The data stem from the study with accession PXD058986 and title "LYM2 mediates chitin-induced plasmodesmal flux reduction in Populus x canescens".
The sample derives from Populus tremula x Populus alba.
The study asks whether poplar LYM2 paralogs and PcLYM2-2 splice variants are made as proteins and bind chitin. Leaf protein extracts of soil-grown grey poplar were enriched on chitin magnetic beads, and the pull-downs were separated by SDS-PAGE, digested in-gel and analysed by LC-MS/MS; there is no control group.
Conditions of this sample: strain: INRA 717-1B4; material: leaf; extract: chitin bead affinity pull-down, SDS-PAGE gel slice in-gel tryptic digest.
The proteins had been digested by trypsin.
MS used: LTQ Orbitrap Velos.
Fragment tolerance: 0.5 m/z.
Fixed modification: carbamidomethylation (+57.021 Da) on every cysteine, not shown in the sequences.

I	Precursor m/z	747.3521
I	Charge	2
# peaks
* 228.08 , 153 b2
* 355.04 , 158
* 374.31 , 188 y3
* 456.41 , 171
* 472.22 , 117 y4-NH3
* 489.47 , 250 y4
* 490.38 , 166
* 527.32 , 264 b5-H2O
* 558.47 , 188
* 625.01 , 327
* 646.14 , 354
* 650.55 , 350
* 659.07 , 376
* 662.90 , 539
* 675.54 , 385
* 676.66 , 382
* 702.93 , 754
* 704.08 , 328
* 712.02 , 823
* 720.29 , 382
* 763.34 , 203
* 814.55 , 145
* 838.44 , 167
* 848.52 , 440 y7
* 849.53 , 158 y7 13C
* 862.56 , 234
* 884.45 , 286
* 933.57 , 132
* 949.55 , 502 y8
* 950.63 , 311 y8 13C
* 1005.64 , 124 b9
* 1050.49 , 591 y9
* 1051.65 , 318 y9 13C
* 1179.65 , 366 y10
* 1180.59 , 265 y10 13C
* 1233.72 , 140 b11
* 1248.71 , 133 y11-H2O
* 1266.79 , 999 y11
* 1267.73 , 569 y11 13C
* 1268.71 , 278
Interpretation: NLSETTTEEDLNK - near certain, 99%
Elemental formula: C60H100N16O28
Theoretical neutral mass: 1492.6893 Da
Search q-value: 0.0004
Observed mass: 1492.690 Da
Residues the ladder does not order: N1-L2, T7-E9, N12-K13